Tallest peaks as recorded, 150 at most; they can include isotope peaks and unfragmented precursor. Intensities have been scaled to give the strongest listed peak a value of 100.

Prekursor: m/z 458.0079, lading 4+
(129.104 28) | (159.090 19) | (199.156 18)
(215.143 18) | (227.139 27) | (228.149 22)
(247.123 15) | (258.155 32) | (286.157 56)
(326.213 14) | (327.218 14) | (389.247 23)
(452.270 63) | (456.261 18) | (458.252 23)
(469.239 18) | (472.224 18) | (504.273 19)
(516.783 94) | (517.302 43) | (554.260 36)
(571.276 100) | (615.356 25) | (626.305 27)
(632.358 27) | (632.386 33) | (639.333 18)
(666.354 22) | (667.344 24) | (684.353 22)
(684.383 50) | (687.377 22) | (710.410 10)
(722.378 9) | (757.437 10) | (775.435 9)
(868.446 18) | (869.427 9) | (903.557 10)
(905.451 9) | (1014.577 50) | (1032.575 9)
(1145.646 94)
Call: WVGLDLLEGTIKDNKK
Reliability: 99%
Not ruled out: none found
Modified residues: none | Chemical formula: C83H137N21O25 | Monoisotopic mass: 1828.0094 Da | Matched intensity: 59% | Bond coverage: 9 of 15 | Measured neutral mass: 1828.002 Da | Residues the ladder does not order: W1-V2, G3-L4, G9-I11, N14-K16
Assigned peaks: 159.090 = immonium W, 258.155 = a_2, 286.157 = b_2, 389.247 = y_3, 452.270 = y_8^2, 456.261 = b_4, 504.273 = y_4, 516.783 = y_9^2, 571.276 = b_5, 615.356 = y_5-17, 632.358 = y_5, 666.354 = b_6-18, 684.383 = b_6, 687.377 = y_12^2, 1014.577 = y_9-18, 1032.575 = y_9, 1145.646 = y_10

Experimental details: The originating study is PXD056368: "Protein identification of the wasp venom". Enzyme used for proteolysis: trypsin. Instrument for these spectra: TripleTOF 5600+.